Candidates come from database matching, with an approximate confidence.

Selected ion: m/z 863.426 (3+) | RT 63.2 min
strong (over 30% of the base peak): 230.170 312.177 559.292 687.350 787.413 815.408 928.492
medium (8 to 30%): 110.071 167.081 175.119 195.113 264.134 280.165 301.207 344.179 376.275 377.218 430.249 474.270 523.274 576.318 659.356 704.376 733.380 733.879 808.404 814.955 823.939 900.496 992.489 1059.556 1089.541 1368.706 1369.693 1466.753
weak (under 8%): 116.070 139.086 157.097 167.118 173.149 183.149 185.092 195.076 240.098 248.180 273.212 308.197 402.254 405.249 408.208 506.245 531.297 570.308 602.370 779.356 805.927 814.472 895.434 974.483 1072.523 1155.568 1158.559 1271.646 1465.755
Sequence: [TMT6plex]-AEEQQLPPPLS[Phospho]PPSPSTPNHR (confidence 0.99)
Intensity explained: 73%
Protein match: Myosin phosphatase Rho-interacting protein (MPRIP, Q6WCQ1)
Species: Homo sapiens
Precursor neutral mass: 2587.256 Da
Fragment matches:
b5	815.408
b4	687.350
y2	312.177
b3	559.292
cleaved tag	230.170
b6	928.492
a5	787.413
y1	175.119
b2	430.249
y7	808.404
b1	301.207
y14-H3PO4^2+ isotope	733.879
y9	992.489
a4	659.356
y10	1089.541
int. PP	195.113
a6	900.496
int. PS-H2O	167.081
y14-H3PO4^2+	733.380
y4	523.274
imm. H	110.071
y14-H3PO4 isotope	1466.753
y13-H3PO4	1368.706
a3	531.297
a2	402.254
y8	895.434
y9-H2O	974.483
int. PP-CO	167.118
y4-NH3	506.245
y14-H3PO4	1465.755
a1	273.212
int. PS	185.092
y11-H3PO4	1158.559
int. LPPP	405.249
int. LPP	308.197
y3-H2O	408.208
y12-H3PO4	1271.646
y10-NH3	1072.523
int. PS-CO	157.097

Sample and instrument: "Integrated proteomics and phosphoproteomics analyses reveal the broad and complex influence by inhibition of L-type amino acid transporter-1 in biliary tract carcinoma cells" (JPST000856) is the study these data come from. The origin of the sample is Homo sapiens. Sample details: strain: HuCCT1; material: biliary tract cancer cells; extract: IMAC phosphopeptide enrichment. Proteins were proteolysed with trypsin. Measurements were performed with Q Exactive as the instrument.